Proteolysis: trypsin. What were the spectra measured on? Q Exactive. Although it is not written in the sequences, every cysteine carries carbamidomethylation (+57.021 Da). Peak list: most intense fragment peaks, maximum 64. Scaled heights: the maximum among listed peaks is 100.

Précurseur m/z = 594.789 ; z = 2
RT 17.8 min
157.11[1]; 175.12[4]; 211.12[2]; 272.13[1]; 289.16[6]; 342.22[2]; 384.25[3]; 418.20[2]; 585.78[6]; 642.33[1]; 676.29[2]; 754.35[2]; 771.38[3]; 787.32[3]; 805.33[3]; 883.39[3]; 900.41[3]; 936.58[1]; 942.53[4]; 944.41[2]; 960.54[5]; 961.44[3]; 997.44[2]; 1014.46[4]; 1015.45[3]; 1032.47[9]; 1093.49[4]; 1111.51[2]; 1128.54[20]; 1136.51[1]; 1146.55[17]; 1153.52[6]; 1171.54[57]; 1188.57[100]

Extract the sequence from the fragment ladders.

With m/z 594.789 and charge 2+, the precursor has a neutral mass of 1187.563 Da.

y-ion ladder, read starting at the C-terminus, from H2O plus a proton (19.018):
y1 175.12: +156.10 = R
y2 289.16: +114.04 = N
y3 418.20: +129.04 = E
y5 676.29: +258.09 = a gap consistent with E + E
y6 805.33: +129.04 = E
y7 961.44: +156.11 = R
Subtracting the last y ion from MH+: 227.13 = a gap (could be A + R, or L/I + N, or Q + V, in either order)

From the N-terminus, the b series, with one proton (1.007) as its origin:
b(n) 384.25: +383.24 = a stretch that the mass alone does not identify
b(n) 642.33: +258.08 = a gap consistent with E + E
b(n) 771.38: +129.05 = E
b(n) 900.41: +129.03 = E
b(n) 1014.46: +114.05 = N
From the last b ion to the whole peptide (MH+, less water): 156.10 = R

From b 642.33, y 676.29 and the neutral mass: 129.04 = E

Combined: (227.13 Da)REEEENR. These steps give only the mass of each gap.

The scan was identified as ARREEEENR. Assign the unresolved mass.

227.13 Da is AR, whose residues add up to 227.138.
Calculated mass 1187.564 Da; observed 1187.563 Da.

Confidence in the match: 0.99
Explained peaks:
mz,ion
1188.57,parent
585.78,parent-18^2+
289.16,y(2)
1014.46,b(8)
175.12,y(1)
805.33,y(6)
900.41,b(7)
787.32,y(6)-18
384.25,b(3)
883.39,b(7)-17
961.44,y(7)
771.38,b(6)
211.12,b(2)-17
944.41,y(7)-17
997.44,b(8)-17
676.29,y(5)
754.35,b(6)-17
418.20,y(3)
272.13,y(2)-17
157.11,y(1)-18
642.33,b(5)